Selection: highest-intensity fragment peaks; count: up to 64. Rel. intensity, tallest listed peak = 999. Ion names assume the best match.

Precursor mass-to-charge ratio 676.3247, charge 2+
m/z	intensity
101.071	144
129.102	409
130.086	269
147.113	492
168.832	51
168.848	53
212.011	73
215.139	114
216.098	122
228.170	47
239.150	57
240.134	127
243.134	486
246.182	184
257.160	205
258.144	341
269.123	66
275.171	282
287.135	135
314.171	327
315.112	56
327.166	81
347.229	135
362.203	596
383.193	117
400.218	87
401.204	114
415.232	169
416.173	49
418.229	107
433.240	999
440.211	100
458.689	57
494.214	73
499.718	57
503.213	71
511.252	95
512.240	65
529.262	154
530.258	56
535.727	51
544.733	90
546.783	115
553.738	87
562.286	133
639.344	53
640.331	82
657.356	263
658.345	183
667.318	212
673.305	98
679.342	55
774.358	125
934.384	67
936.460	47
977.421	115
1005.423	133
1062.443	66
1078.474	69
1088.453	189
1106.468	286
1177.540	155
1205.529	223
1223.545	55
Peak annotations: y(1) +K at 147.113, y(2) +V at 246.182, y(3) +T at 347.229, y(6) +TC(+57.02)A at 679.342, y(8) +WA at 936.460, y(9)++ +R at 546.783, b(6) at 673.305, b(7) +T at 774.358, b(8) +C(+57.02) at 934.384, b(9) +A at 1005.423, b(9)++ at 503.213, b(10) +T at 1106.468, b(10)++ at 553.738, b(11) +V at 1205.529, y(1)-H2O at 129.102, y(1)-NH3 at 130.086, y(2)-H2O at 228.170, b(8)-H2O++ at 458.689, b(9)-H2O++ at 494.214, b(10)-H2O at 1088.453, b(10)-H2O++ at 544.733, a(9) at 977.421, a(10) at 1078.474, a(11) at 1177.540, precursor-H2O++ at 667.318
What it could be:
1. GSDRWATC(+57.02)ATVK - high, 99%
Mods: carbamidomethylation on C8
Chemical formula: C56H90N18O19S
Calculated mass: 1350.6350 Da
Share of listed intensity explained: 37%
Bonds covered: 8 of 11
From protein: Titin (Ttn, A2ASS6)

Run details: Taxon: Mus musculus. Protein cleavage by trypsin. Fragmentation: HCD; instrument: Q Exactive HF.